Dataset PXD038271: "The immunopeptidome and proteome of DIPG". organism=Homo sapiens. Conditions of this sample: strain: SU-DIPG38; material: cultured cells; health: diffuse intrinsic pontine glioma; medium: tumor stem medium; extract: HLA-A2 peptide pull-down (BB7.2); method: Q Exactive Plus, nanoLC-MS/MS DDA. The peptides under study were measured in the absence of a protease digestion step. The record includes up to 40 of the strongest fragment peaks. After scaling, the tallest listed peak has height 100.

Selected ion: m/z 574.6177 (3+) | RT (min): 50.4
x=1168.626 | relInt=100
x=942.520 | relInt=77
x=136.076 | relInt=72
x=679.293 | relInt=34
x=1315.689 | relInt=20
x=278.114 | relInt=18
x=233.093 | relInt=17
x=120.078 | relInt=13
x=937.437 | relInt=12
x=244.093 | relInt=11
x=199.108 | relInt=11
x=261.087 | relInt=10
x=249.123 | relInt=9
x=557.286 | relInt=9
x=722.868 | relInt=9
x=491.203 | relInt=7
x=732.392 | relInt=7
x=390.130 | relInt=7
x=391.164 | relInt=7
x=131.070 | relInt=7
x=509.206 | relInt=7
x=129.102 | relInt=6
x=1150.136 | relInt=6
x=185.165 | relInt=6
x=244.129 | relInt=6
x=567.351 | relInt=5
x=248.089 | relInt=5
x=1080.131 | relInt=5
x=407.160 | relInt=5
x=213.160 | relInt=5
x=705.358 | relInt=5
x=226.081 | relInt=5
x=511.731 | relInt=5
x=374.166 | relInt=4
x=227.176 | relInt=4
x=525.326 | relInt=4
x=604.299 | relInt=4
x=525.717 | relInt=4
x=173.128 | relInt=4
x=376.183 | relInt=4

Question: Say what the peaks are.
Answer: 248.09 [y2 +ND], 376.18 [y3 +K], 491.20 [y4 +D], 604.30 [y5 +L], 732.39 [y6 +K], 942.52 [y8 +PI], 1168.63 [y10 +PE], 1315.69 [y11 +F], 722.87 [y12(2+) +E], 278.11 [b2 +YN], 407.16 [b3 +E], 261.09 [b2-NH3], 390.13 [b3-NH3], 226.08 [internal NE-H2O], 244.09 [internal NE], 244.13 [internal DK], 391.16 [internal NEF], 567.35 [internal PIKLD], 120.08 [immonium F], 136.08 [immonium Y]

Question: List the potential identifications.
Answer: YNEFPEPIKLDKND - 99%

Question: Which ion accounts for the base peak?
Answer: Ion: y10. m/z: 1168.626. Corresponds to the last 10 residues (PEPIKLDKND), charge 1+.

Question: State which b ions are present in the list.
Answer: b2 and b3.

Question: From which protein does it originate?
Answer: Ras-related protein Rab-7a (RAB7A, P51149), residues 183 to 196.

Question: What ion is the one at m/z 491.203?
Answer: The signal at m/z 491.203 is annotated y4: the last 4 residues (DKND), charge 1+.